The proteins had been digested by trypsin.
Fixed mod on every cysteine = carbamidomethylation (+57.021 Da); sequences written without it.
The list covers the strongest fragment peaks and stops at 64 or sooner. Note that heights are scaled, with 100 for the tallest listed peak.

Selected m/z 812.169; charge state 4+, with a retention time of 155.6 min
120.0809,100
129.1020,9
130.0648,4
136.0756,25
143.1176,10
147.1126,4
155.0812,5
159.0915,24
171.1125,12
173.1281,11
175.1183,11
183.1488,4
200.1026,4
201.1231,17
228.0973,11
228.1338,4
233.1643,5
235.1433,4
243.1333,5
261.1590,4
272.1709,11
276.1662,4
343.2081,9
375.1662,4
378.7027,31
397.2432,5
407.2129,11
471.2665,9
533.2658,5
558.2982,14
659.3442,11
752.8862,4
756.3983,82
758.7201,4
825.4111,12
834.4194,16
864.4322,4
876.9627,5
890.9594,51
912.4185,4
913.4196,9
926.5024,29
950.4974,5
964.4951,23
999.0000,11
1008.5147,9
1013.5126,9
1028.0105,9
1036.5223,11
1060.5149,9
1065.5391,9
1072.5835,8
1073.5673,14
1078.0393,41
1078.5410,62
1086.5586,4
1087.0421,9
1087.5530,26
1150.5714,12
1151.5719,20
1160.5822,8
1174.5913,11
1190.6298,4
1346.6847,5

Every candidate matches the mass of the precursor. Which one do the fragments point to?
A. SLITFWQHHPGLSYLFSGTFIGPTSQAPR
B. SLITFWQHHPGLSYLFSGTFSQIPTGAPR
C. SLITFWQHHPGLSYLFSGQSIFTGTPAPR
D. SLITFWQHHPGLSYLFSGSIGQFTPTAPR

(A)
Matched b and y ions: 21 for A, 15 for B, 11 for C and 11 for D.

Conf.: 99%
Fragment matches: 120.0809 F immonium; 136.0756 Y immonium; 143.1176 internal-GL-CO; 155.0812 internal-PG; 159.0915 W immonium; 171.1125 internal-GL; 173.1281 a2; 175.1183 y1; 200.1026 internal-QA; 201.1231 b2; 233.1643 internal-LF-CO; 261.1590 internal-LF; 272.1709 y2; 343.2081 y3; 378.7027 y7++; 397.2432 b4-H2O; 407.2129 y8++; 471.2665 y4; 558.2982 y5; 659.3442 y6; 752.8862 b13++; 756.3983 y7; 825.4111 b14-H2O++; 834.4194 b14++; 890.9594 b15++; 926.5024 y9; 964.4951 b16++; 999.0000 b17-H2O++; 1013.5126 b8; 1028.0105 b18-NH3++; 1036.5223 b18++; 1073.5673 y10; 1078.0393 b19-H2O++; 1078.5410 b19-H2O++ 13C; 1087.0421 b19++; 1150.5714 b9; 1151.5719 b20-H2O++; 1160.5822 b20++